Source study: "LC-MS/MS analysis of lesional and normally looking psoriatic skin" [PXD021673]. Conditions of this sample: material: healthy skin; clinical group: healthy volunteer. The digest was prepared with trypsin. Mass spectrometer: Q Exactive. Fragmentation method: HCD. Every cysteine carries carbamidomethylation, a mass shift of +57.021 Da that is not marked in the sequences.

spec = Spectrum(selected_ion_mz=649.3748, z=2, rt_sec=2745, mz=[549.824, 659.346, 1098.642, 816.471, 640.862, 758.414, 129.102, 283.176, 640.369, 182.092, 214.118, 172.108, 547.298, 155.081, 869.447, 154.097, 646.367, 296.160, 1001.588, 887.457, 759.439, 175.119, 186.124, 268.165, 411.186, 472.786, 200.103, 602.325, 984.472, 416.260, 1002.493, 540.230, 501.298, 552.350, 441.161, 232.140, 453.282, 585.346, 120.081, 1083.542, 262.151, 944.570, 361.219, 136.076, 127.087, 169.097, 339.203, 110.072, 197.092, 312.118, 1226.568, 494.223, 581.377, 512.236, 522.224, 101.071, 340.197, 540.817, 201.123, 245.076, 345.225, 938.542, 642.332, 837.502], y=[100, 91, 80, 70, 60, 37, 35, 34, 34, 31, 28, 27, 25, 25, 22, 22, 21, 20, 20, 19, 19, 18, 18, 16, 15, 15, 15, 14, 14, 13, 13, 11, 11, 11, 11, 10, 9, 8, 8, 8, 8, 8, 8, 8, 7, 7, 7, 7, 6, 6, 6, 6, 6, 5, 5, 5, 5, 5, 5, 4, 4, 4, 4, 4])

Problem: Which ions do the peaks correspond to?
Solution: 175.119 is y1 +R, 262.151 is y2 +S, 361.219 is y3 +V, 547.298 is y4 +W, 646.367 is y5 +V, 816.471 is y7 +GL, 944.570 is y8 +K, 472.786 is y8(2+), 1001.588 is y9 +G, 501.298 is y9(2+), 1098.642 is y10 +P, 549.824 is y10(2+), 585.346 is y11(2+) +A, 200.103 is b2 +QA, 540.817 is y10-H2O(2+), 182.092 is b2-H2O, 101.071 is a1, 172.108 is a2, 640.369 is parent-H2O(2+), 640.862 is parent-NH3(2+), 127.087 is internal-PG-CO, 155.081 is internal-PG, 169.097 is internal-AP, 186.124 is internal-GK, 283.176 is internal-PGK, 340.197 is internal-PGKG, 453.282 is internal-PGKGL, 552.350 is internal-PGKGLV

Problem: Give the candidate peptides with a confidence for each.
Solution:
1. QAPGKGLVWVSR - 99%